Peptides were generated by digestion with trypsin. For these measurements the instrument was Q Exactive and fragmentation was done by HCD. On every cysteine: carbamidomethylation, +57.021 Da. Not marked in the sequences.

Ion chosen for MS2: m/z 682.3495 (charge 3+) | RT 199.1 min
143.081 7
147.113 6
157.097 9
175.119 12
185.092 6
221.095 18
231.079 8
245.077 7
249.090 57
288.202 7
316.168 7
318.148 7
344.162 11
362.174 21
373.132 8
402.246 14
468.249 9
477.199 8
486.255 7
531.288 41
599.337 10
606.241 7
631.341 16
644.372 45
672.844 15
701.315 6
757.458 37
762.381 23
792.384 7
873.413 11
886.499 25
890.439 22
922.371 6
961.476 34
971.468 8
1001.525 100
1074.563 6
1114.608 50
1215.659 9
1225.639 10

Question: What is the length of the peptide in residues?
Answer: 18 residues long.

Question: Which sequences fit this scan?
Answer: AAETLIDEQIAQMDQQLK [probable]

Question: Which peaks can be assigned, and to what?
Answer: 143.081 b2+; 147.113 y1+; 373.132 internal DEQ; 468.249 b5-H2O+; 486.255 b5+; 599.337 b6+; 631.341 y5+; 762.381 y6+; 873.413 y7-NH3+; 890.439 y7+; 961.476 y8+; 971.468 b9+; 1074.563 y9+

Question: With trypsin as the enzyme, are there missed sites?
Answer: No missed sites.